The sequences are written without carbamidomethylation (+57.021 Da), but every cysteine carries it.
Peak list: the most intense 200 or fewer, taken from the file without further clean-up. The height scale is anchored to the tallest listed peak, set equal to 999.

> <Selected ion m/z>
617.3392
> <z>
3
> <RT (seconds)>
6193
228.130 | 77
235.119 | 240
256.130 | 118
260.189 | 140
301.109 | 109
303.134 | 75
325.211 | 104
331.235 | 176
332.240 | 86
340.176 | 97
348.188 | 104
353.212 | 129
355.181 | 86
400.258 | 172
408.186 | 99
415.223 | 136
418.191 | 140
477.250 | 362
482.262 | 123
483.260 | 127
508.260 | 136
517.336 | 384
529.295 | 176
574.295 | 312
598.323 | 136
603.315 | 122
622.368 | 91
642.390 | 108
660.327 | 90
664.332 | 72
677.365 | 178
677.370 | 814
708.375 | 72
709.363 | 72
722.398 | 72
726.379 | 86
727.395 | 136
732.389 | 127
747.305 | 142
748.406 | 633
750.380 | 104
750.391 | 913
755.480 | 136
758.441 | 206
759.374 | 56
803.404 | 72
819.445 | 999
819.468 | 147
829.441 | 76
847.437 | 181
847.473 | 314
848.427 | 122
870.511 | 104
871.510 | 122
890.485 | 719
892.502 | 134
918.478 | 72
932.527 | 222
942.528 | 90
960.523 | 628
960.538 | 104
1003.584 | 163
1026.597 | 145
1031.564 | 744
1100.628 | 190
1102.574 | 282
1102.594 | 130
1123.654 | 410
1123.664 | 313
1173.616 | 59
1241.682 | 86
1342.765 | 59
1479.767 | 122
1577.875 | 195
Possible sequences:
* SSVPHLEPLAAACSVALK (99%)
Modified residues: only the fixed ones | Molecular formula: C81H136N22O25S | Calculated mass: 1848.9768 Da | Precursor error: +10.3 ppm | Bond coverage: 9 of 17 | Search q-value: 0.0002
Peak annotations: 819.445 [y8], 1031.564 [b10], 890.485 [y9], 748.406 [y7], 960.523 [b9], 517.336 [y5], 477.250 [int(PHLE)], 932.527 [a9], 1100.628 [y11], 847.437 [b8], 677.365 [y6], 331.235 [y3], 1003.584 [y10], 508.260 [b5], 415.223 [b8-H2O++], 1102.594 [b11], 603.315 [b6-H2O], 256.130 [b3-H2O], 750.380 [b7], 660.327 [y6-NH3], 942.528 [b9-H2O], 332.240 [y3 isotope], 829.441 [b8-H2O], 1173.616 [b12], 1342.765 [y13]

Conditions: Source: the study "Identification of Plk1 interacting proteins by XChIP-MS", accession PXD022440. Organism of origin: Xenopus laevis. Recorded for this sample: material: chromatin immunoprecipitate from sperm nuclei replicated in egg extract; extract: formaldehyde cross-linked chromatin immunoprecipitation, in-gel tryptic digest. Enzyme: trypsin. The experiment used TripleTOF 4600 as its mass spectrometer.